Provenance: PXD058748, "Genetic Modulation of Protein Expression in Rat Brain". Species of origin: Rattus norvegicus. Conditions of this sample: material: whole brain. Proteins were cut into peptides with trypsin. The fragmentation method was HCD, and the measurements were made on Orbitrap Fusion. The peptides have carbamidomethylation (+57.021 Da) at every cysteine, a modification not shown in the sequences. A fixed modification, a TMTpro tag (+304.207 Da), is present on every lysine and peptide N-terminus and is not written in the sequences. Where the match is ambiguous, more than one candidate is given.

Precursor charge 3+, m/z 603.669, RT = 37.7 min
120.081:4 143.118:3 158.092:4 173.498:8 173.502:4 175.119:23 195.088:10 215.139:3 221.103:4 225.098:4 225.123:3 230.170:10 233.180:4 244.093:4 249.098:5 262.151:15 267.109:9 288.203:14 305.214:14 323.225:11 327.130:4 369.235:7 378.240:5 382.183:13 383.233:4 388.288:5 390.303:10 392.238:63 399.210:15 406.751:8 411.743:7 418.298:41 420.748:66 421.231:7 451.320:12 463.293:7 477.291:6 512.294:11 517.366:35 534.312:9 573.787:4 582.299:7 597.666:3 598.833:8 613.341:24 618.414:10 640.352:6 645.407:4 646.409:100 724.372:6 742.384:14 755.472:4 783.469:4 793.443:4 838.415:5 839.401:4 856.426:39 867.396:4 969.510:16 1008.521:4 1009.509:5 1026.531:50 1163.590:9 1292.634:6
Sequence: LVEHGLNETIHSR
Confidence: very high
PTMs: only the fixed ones | Monoisotopic mass: 1807.9865 Da | Matched intensity: 84% | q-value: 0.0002
Matched peaks:
158.092 y1-NH3
175.119 y1
195.088 HG internal
215.139 TI internal
225.098 HS internal
244.093 NE internal
249.098 EH-H2O internal
262.151 y2
267.109 EH internal
305.214 whole tag
382.183 y3-NH3
383.233 b4-H2O^2
390.303 a1
392.238 b4^2
399.210 y3
411.743 b5-H2O^2
418.298 b1
420.748 b5^2
477.291 b6^2
512.294 y4
517.366 b2
534.312 b7^2
573.787 y10-NH3^2
582.299 y10^2
597.666 precursor-H2O^3
598.833 b8^2
613.341 y5
618.414 a3
640.352 b9-H2O^2
646.409 b3
724.372 y6-H2O
742.384 y6
755.472 a4
783.469 b4
838.415 y7-H2O
839.401 y7-NH3
856.426 y7
969.510 y8
1008.521 y9-H2O
1009.509 y9-NH3
1026.531 y9
1163.590 y10
1292.634 y11